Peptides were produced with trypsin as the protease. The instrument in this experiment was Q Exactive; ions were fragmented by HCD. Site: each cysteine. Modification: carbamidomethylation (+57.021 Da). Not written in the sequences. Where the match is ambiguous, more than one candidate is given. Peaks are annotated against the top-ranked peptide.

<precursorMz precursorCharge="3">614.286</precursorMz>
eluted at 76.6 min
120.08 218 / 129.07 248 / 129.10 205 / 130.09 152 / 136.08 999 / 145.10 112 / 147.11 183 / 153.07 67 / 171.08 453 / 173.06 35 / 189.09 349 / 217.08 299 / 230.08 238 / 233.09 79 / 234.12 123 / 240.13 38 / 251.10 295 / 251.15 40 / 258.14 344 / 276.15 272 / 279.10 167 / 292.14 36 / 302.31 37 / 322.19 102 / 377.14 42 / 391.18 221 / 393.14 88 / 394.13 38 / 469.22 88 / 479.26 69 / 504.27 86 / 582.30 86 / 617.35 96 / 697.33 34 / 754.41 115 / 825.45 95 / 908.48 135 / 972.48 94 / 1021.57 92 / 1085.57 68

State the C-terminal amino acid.
Residue: lysine (K).

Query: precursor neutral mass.
The m/z less the proton mass (1.00728), all multiplied by 3, is 1839.836 Da.

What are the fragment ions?
* 147.11 = y1
* 276.15 = y2
* 391.18 = y3
* 504.27 = y4
* 617.35 = y5
* 754.41 = y6
* 825.45 = y7
* 972.48 = y8
* 1085.57 = y9
* 217.08 = b2
* 129.10 = y1-H2O
* 130.09 = y1-NH3
* 258.14 = y2-H2O
* 908.48 = y8-CH4SO
* 1021.57 = y9-CH4SO
* 189.09 = a2
* 230.08 = int. DN
* 251.10 = int. DY-CO
* 251.15 = int. HL
* 279.10 = int. DY
* 322.19 = int. AHL
* 377.14 = int. DNF
* 393.14 = int. YDN
* 469.22 = int. LM[+15.9949]AH
* 479.26 = int. HLIN[+0.9840]
* 120.08 = imm. F
* 136.08 = imm. Y

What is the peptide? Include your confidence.
TDYDNFLM[+15.9949]AHLIN[+0.9840]EK - almost certain

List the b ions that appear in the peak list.
b2.

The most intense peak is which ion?
The m/z 136.08 peak is imm. Y, meaning the immonium ion of tyrosine.

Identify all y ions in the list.
y1, y2, y3, y4, y5, y6, y7, y8 and y9.

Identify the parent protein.
Major urinary protein 11 (Mup11, P04938), residues 114 to 128; number of other genes with the same peptide: 17.